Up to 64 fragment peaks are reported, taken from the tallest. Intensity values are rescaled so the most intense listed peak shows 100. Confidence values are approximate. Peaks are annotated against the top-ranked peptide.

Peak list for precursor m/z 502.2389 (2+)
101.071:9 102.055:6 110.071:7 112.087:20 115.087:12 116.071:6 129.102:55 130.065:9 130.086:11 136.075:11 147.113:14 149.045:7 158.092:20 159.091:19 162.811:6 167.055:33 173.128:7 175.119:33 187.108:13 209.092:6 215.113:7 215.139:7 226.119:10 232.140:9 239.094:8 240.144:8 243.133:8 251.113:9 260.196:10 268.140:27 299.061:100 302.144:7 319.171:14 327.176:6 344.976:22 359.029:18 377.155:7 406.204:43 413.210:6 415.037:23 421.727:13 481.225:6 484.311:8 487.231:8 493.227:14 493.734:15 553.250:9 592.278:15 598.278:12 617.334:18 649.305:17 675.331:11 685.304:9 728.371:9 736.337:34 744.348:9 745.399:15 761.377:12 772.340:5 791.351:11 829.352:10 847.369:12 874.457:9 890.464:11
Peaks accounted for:
m/z 175.119: y1 +R
m/z 232.140: y2 +G
m/z 319.171: y3 +S
m/z 406.204: y4 +S
m/z 592.278: y5 +W
m/z 649.305: y6 +G
m/z 736.337: y7 +S
m/z 268.140: b2 +(-17.03)-QR
m/z 598.278: b5 +SGW
m/z 685.304: b6 +S
m/z 772.340: b7 +S
m/z 829.352: b8 +G
m/z 158.092: y1-NH3
m/z 215.113: y2-NH3
m/z 302.144: y3-NH3
m/z 251.113: b2-NH3
m/z 240.144: a2
m/z 327.176: a3
m/z 101.071: immonium Q
m/z 112.087: immonium R-NH3
m/z 159.091: immonium W
Hits:
1. (-17.03)-QRSGWSSGR, probability 99%
Modifications: cyclisation to pyroglutamate on the N-terminus | Theoretical neutral mass: 1002.4631 Da | Precursor mass error: +0.1 ppm | Bonds covered: 7 of 8 | Source protein: ATP-dependent RNA helicase DDX50 (DDX50, Q9BQ39) | Residues: 678-686 | Neutral mass: 1002.463 Da | Residues the ladder does not order: Q1-R2

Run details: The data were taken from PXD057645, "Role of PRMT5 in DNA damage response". The sample under study is from Homo sapiens. The sample: treatment: untreated. Protein digestion was performed with trypsin. Fragmentation was carried out by HCD, with Orbitrap Exploris 240 as the instrument.